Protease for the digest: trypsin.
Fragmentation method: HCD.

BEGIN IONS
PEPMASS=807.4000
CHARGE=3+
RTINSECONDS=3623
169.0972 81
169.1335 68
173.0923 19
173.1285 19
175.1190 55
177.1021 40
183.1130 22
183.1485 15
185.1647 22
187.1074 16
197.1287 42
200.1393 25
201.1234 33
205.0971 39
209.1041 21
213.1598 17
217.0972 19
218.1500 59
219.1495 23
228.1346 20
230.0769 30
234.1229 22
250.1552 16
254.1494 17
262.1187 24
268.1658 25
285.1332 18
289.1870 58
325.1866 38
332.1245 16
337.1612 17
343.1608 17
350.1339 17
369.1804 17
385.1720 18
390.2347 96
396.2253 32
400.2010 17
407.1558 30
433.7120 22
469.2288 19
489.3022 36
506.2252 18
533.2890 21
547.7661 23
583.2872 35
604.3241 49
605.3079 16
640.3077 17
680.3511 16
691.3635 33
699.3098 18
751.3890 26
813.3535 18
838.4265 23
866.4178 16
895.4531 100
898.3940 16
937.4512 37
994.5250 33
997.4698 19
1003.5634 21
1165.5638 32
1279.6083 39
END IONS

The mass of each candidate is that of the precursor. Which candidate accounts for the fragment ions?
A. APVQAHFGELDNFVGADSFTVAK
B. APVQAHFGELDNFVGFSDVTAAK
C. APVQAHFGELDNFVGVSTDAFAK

B, namely APVQAHFGELDNFVGFSDVTAAK.

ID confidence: almost certain, 99%
Identified fragments: 895.4531 y9 | 390.2347 y4 | 169.0972 b2 | 169.1335 internal-PV-CO | 218.1500 y2 | 289.1870 y3 | 604.3241 b6 | 197.1287 internal-PV | 177.1021 internal-FG-CO | 205.0971 internal-FG | 1279.6083 b12 | 325.1866 internal-PVQ | 937.4512 b9 | 489.3022 y5 | 583.2872 b11++ | 201.1234 y2-NH3 | 691.3635 y7 | 994.5250 y10 | 1165.5638 b11 | 396.2253 b4 | 230.0769 internal-DN | 407.1558 internal-GFSD | 751.3890 b7 | 200.1393 y2-H2O | 268.1658 b3 | 262.1187 internal-NF | 838.4265 y8 | 234.1229 internal-NF-CO | 209.1041 internal-AH | 228.1346 internal-VQ | 173.0923 internal-TA | 469.2288 b9++ | 285.1332 internal-HF | 337.1612 internal-QAH | 640.3077 b12++ | 343.1608 internal-LDN | 350.1339 internal-FSD | 680.3511 internal-PVQAHF | 332.1245 internal-FSD-H2O | 250.1552 b3-H2O | 187.1074 y4-NH3++